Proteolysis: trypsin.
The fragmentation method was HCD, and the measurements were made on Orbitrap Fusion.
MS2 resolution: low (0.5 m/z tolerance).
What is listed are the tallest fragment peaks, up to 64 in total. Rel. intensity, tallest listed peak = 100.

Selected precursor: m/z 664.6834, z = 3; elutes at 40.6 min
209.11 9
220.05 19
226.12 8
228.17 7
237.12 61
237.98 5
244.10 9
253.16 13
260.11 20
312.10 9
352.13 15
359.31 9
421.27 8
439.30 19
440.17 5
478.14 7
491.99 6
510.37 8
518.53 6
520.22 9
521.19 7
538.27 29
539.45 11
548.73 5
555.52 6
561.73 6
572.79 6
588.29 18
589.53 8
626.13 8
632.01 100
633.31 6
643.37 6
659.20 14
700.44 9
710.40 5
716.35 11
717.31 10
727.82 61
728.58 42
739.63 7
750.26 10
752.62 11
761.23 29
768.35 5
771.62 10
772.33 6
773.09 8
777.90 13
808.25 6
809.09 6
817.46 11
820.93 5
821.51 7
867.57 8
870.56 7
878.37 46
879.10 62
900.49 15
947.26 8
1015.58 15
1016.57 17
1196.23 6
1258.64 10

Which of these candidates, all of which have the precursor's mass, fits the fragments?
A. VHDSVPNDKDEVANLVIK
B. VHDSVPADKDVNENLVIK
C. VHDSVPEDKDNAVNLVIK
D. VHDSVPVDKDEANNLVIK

Chosen: D (VHDSVPVDKDEANNLVIK). Count of matched b and y ions: 14 for A, 16 for B, 18 for C and 20 for D.

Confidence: 0.99
Fragment matches: 209.11: a2; 237.12: b2; 260.11: y2; 352.13: b3; 359.31: y3; 421.27: b4-18; 439.30: b4; 440.17: b4 iso1; 520.22: b5-18; 538.27: b5; 539.45: b5 iso1; 632.01: y17^3; 700.44: y6; 716.35: b7-18; 727.82: y13^2; 761.23: b14^2; 777.90: y14^2; 817.46: b15^2; 820.93: y15^2; 878.37: y16^2; 900.49: y8; 947.26: y17^2; 1015.58: y9; 1258.64: y11